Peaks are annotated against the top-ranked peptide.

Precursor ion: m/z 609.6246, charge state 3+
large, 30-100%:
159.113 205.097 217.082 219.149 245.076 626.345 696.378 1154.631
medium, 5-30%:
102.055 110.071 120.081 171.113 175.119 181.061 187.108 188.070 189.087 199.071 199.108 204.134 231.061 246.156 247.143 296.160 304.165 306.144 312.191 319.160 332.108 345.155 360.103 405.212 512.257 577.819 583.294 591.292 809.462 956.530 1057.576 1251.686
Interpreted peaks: immonium E (102.06) | immonium H (110.07) | immonium F (120.08) | int. TP-CO (171.11) | y1 (175.12) | int. TP (199.11) | a2 (217.08) | int. DD (231.06) | b2 (245.08) | y2 (246.16) | int. TPP (296.16) | a3 (332.11) | b3 (360.10) | y4 (512.26) | y10^2+ (577.82) | y5 (583.29) | y11^2+ (626.35) | y6 (696.38) | y7 (809.46) | y8 (956.53) | y9 (1057.58) | y10 (1154.63) | y11 (1251.69)
ID: DEDDTPPTFILAHEAR (confidence 0.99)
PTMs: none | Elemental formula: C79H119N21O29 | Calculated monoisotopic mass: 1825.8483 Da | Mass error: +2.0 ppm | Explained intensity: 65% | Bonds covered: 12 of 15 | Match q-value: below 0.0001 | Precursor neutral mass: 1825.852 Da

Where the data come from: This one is from Drosophila melanogaster. Digest: trypsin. The instrument was Q Exactive, and the fragmentation method was HCD.